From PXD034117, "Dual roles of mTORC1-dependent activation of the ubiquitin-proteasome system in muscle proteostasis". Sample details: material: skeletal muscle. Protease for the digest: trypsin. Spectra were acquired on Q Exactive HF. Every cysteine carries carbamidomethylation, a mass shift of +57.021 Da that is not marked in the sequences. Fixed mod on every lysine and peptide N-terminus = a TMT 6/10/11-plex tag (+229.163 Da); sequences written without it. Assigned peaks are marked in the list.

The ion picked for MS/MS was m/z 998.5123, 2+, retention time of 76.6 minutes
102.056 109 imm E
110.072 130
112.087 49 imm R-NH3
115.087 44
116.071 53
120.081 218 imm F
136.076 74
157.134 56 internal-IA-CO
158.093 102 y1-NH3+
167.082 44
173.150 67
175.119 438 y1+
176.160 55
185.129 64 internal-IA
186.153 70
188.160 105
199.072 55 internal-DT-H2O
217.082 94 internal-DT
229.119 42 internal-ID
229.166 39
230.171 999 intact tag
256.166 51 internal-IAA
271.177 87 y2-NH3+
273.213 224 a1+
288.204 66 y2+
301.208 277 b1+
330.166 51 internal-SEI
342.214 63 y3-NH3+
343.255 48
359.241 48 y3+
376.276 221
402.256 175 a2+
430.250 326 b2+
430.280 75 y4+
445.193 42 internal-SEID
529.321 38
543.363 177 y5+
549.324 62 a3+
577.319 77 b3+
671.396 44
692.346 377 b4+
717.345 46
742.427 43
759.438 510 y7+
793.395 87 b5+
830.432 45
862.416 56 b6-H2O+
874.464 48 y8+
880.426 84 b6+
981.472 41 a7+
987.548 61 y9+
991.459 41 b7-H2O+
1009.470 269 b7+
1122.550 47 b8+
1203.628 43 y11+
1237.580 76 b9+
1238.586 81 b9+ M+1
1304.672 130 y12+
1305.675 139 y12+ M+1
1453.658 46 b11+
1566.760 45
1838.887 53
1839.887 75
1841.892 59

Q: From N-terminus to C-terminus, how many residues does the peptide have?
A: The peptide has 16 residues.

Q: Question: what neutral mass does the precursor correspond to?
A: First m/z − 1.00728, then × 2: 1995.010 Da.

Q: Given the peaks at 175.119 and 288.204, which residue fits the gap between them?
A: The gap amounts to 113.085; the matching residue is leucine or isoleucine (L/I) at residue mass 113.084.

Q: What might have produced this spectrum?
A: AEFDTSEIDSEIAALR, high, 99%

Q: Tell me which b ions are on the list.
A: b1, b2, b3, b4, b5, b6, b7, b8, b9 and b11.

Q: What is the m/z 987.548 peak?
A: m/z 987.548 is due to y9+, that is, the last 9 residues (IDSEIAALR), charge 1+.

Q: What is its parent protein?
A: Mannose-binding protein C (Mbl2, P41317), residues 97 to 112.